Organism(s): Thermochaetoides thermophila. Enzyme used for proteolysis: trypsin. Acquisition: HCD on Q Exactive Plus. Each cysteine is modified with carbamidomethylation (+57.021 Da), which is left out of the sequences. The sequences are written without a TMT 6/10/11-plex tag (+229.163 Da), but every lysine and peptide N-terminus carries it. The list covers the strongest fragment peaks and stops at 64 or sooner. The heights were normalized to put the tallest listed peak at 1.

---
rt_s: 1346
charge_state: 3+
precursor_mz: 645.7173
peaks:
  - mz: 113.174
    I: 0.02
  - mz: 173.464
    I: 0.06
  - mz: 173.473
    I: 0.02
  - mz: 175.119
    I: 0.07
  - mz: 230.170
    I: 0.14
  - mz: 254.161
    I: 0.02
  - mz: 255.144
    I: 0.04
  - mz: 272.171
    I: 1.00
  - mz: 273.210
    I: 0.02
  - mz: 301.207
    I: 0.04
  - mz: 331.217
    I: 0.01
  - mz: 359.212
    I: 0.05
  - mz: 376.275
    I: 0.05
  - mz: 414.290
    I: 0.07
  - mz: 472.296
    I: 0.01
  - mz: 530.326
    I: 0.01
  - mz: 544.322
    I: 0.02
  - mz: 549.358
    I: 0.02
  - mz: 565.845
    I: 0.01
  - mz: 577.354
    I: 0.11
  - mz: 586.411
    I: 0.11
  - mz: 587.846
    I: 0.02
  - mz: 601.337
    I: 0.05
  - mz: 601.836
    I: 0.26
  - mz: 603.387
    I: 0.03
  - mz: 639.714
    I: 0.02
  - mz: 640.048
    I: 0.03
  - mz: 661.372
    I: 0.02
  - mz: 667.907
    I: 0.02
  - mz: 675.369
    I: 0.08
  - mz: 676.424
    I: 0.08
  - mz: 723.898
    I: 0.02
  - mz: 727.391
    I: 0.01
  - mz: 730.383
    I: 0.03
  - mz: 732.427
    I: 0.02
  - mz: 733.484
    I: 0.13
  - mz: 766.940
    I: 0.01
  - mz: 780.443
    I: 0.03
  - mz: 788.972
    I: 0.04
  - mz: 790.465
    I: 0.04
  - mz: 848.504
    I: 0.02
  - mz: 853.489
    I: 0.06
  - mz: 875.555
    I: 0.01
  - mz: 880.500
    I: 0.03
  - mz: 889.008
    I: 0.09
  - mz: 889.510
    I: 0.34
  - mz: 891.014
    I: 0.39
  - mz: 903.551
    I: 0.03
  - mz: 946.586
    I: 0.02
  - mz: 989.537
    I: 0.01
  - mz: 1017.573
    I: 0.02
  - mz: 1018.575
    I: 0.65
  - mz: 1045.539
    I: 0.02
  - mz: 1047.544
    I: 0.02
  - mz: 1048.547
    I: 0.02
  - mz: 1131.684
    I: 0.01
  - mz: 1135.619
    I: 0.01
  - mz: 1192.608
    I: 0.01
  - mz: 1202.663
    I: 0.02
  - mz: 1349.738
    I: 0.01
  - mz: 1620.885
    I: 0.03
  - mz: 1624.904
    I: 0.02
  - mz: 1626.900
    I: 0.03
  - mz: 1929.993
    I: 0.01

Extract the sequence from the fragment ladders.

For precursor m/z 645.7173 and charge 3+: neutral mass 1934.130 Da.

Reading from the C-terminal end, the y series starts at water plus a proton (19.018):
y1 376.275: +357.257 = K(+229.16)
y3 586.411: +210.136 = a gap that may be L/I + P (this step gives no order)
y4 733.484: +147.073 = F
y5 848.504: +115.020 = D
Beyond the last y ion, up to the whole peptide (MH+): 1086.63 = an unread stretch

Start at 1.007 (a proton) and follow the b series from the N-terminus:
b1 359.212: +358.205 = E with the terminal +229.16
b2 472.296: +113.084 = L/I
b3 601.337: +129.041 = E
b4 730.383: +129.046 = E
b6 1202.663: +472.280 = a gap that may be D + K(+229.16) (this step gives no order)
b7 1349.738: +147.075 = F
Last b -> MH+ - H2O (whole peptide): 567.39 = an unread stretch

Joining the ladders at b 730.383 and y 848.504: 357.26 = K(+229.16)

That gives ELEEKDF[210.136]K; these steps do not settle the rest. Leu and Ile weigh the same, so both are written L.

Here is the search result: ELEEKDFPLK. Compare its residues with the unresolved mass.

Gap 210.136 -> PL (210.137)
The peptide's calculated mass is 1934.133 Da.

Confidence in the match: near certain, 99%
Assignments: 230.17: tag ion, 331.22: a1, 359.21: b1, 376.28: y1, 472.30: b2, 544.32: b5++, 586.41: y3, 601.34: b3, 601.84: b6++, 603.39: y6++, 639.71: prec-H2O+++, 640.05: prec-NH3+++, 667.91: y7++, 675.37: b7++, 723.90: b8++, 730.38: b4, 732.43: y8++, 733.48: y4, 780.44: b9++, 788.97: y9++, 848.50: y5, 1202.66: b6, 1349.74: b7